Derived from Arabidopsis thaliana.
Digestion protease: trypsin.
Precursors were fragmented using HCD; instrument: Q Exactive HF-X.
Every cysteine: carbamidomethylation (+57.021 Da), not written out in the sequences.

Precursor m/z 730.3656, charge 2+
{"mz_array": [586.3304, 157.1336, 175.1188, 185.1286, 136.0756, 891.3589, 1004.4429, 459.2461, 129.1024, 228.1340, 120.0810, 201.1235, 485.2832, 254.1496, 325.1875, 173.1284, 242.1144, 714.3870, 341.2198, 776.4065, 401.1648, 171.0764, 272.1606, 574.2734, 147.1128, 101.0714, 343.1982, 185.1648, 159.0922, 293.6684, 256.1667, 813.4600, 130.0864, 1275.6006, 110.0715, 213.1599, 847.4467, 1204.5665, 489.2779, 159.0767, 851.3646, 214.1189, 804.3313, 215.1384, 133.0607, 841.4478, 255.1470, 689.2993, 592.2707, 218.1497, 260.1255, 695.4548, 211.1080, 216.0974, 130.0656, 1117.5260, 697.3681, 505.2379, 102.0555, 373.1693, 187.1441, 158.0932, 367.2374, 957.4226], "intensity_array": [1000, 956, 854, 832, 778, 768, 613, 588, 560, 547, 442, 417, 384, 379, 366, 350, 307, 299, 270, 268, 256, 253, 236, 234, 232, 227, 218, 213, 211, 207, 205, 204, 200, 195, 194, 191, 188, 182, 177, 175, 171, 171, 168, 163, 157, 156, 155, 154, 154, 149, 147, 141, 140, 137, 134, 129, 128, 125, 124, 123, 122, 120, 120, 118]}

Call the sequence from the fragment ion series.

The precursor at m/z 730.3656 with charge 2+ has a neutral mass of 1458.717 Da.

The y series goes from the C-terminus, and its starting value is water plus a proton (19.018):
y1 175.1188: +156.1010 = R
y3 459.2461: +284.1273 = a gap consistent with F + H
y4 574.2734: +115.0273 = D
y5 689.2993: +115.0259 = D
y6 804.3313: +115.0320 = D
y7 891.3589: +87.0276 = S
y8 1004.4429: +113.0840 = L/I
y9 1117.5260: +113.0831 = L/I
y10 1204.5665: +87.0405 = S
y11 1275.6006: +71.0341 = A
The whole peptide (MH+) lies 184.12 above the last y ion, matching a gap consistent with A + L/I

b series read N-terminus first; origin at a proton (1.007):
b2 185.1286: +184.1213 = a gap consistent with A + L/I
b3 256.1667: +71.0381 = A
b4 343.1982: +87.0315 = S

Sequence with mass gaps: (184.1213 Da)ASLLSDDD(284.1273 Da)R. L stands for leucine or isoleucine, which have the same mass.

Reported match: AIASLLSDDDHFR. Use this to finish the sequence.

AI weighs 184.121, for the gap of 184.1213.
HF weighs 284.127, for the gap of 284.1273.
Its calculated mass is 1458.710 Da, and the precursor gives 1458.717.

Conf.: 0.99
Fragment ions:
110.0715	imm(H)
120.0810	imm(F)
157.1336	a2
158.0932	y1-NH3
175.1188	y1
185.1286	b2
254.1496	internal IAS-H2O
256.1667	b3
272.1606	internal IAS
325.1875	b4-H2O
343.1982	b4
459.2461	y3
574.2734	y4
689.2993	y5
804.3313	y6
891.3589	y7
1004.4429	y8
1117.5260	y9
1204.5665	y10
1275.6006	y11